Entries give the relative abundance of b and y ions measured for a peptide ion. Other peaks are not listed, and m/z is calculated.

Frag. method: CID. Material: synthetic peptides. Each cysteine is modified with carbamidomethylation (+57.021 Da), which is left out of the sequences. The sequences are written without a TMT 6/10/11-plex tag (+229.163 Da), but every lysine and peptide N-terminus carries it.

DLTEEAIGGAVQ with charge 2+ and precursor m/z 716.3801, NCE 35
- 246.145 (16.1) y2
- 317.182 (3.2) y3
- 345.197 (6.5) b1
- 374.203 (3.2) y4
- 431.225 (32.2) y5
- 458.281 (3.2) b2
- 544.309 (19.4) y6
- 559.329 (6.5) b3
- 615.346 (9.7) y7
- 688.371 (25.8) b4
- 744.389 (3.2) y8
- 817.414 (9.7) b5
- 888.451 (29.0) b6
- 1001.535 (100.0) b7
- 1058.557 (12.9) b8
- 1115.578 (9.7) b9
- 1186.615 (54.8) b10
- 1285.684 (48.4) b11

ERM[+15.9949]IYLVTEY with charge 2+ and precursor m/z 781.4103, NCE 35
- 311.124 (2.0) y2
- 359.213 (3.0) b1
- 412.171 (5.0) y3
- 469.752 (6.0) b5 2+
- 511.240 (3.0) y4
- 515.314 (4.0) b2
- 526.294 (19.0) b6 2+
- 575.828 (42.0) b7 2+
- 624.324 (2.0) y5
- 626.352 (36.0) b8 2+
- 662.349 (5.0) b3
- 690.873 (100.0) b9 2+
- 938.497 (7.0) b5
- 1051.581 (13.0) b6
- 1150.649 (32.0) b7
- 1203.608 (3.0) y9
- 1251.697 (7.0) b8

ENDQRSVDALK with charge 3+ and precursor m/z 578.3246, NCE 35
- 359.213 (2.5) b1
- 376.276 (7.4) y1
- 473.256 (2.5) b2
- 480.241 (1.2) b6 2+
- 489.360 (4.9) y2
- 560.397 (43.2) y3
- 573.346 (19.8) y8 2+
- 587.289 (30.9) b8 2+
- 588.283 (100.0) b3
- 622.807 (1.2) b9 2+
- 675.424 (4.9) y4
- 716.341 (1.2) b4
- 774.492 (1.2) y5
- 861.524 (3.7) y6

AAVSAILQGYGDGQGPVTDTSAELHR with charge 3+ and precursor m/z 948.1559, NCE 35
- 301.207 (5.1) b1
- 312.178 (7.7) y2
- 313.174 (5.1) y5 2+
- 372.244 (5.1) b2
- 407.214 (2.6) y7 2+
- 425.262 (17.9) y3
- 464.728 (2.6) y8 2+
- 471.313 (12.8) b3
- 515.252 (7.7) y9 2+
- 554.305 (10.3) y4
- 558.345 (15.4) b4
- 564.786 (2.6) y10 2+
- 613.312 (15.4) y11 2+
- 625.342 (15.4) y5
- 629.382 (48.7) b5
- 641.823 (25.6) y12 2+
- 705.852 (10.3) y13 2+
- 712.374 (25.6) y6
- 734.363 (64.1) y14 2+
- 742.466 (89.7) b6
- 791.876 (15.4) y15 2+
- 813.421 (71.8) y7
- 820.387 (20.5) y16 2+
- 855.550 (64.1) b7
- 901.919 (23.1) y17 2+
- 928.448 (43.6) y8
- 930.430 (84.6) y18 2+
- 983.609 (61.5) b8
- 994.459 (5.1) y19 2+
- 1029.496 (100.0) y9
- 1040.630 (30.8) b9
- 1051.001 (7.7) y20 2+
- 1107.543 (10.3) y21 2+
- 1128.564 (7.7) y10
- 1143.062 (2.6) y22 2+
- 1186.578 (5.1) y23 2+
- 1203.693 (33.3) b10
- 1225.617 (46.1) y11
- 1236.112 (5.1) y24 2+
- 1260.715 (17.9) b11
- 1271.630 (5.1) y25 2+
- 1282.639 (66.7) y12
- 1334.674 (30.8) b25 2+
- 1375.742 (43.6) b12
- 1410.697 (5.1) y13
- 1432.763 (12.8) b13
- 1467.719 (12.8) y14
- 1560.822 (20.5) b14
- 1582.746 (5.1) y15
- 1617.843 (12.8) b15
- 1639.767 (12.8) y16
- 1859.852 (5.1) y18

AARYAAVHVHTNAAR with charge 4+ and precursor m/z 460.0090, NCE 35
- 175.119 (6.0) y1
- 264.676 (5.0) b3 2+
- 301.207 (1.0) b1
- 317.193 (3.0) y3
- 335.175 (14.0) y6 2+
- 335.518 (8.0) y9 3+
- 346.208 (1.0) b4 2+
- 357.208 (16.0) b8 3+
- 359.197 (1.0) y10 3+
- 372.244 (2.0) b2
- 381.727 (2.0) b5 2+
- 382.876 (2.0) y11 3+
- 384.709 (8.0) y7 2+
- 390.231 (6.0) b9 3+
- 417.245 (8.0) b6 2+
- 431.236 (10.0) y4
- 435.917 (15.0) b10 3+
- 437.230 (4.0) y12 3+
- 466.779 (11.0) b7 2+
- 469.600 (2.0) b11 3+
- 502.773 (2.0) y9 2+
- 507.614 (4.0) b12 3+
- 512.943 (3.0) y14 3+
- 531.293 (7.0) b13 3+
- 532.284 (31.0) y5
- 535.309 (100.0) b8 2+
- 538.291 (3.0) y10 2+
- 554.972 (11.0) b14 3+
- 573.810 (2.0) y11 2+
- 584.843 (56.0) b9 2+
- 653.372 (3.0) b10 2+
- 655.342 (5.0) y12 2+
- 669.343 (10.0) y6
- 768.411 (1.0) y7
- 932.552 (4.0) b7

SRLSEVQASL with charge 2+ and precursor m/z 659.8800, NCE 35
- 219.134 (3.0) y2
- 401.735 (7.0) b5 2+
- 451.269 (10.0) b6 2+
- 473.303 (2.0) b2
- 501.783 (9.0) y9 2+
- 515.298 (100.0) b7 2+
- 550.817 (72.0) b8 2+
- 586.387 (16.0) b3
- 594.333 (43.0) b9 2+
- 673.419 (2.0) b4
- 802.462 (11.0) b5
- 846.457 (1.0) y8
- 901.530 (14.0) b6
- 1002.558 (2.0) y9
- 1029.589 (13.0) b7
- 1100.626 (8.0) b8
- 1187.658 (1.0) b9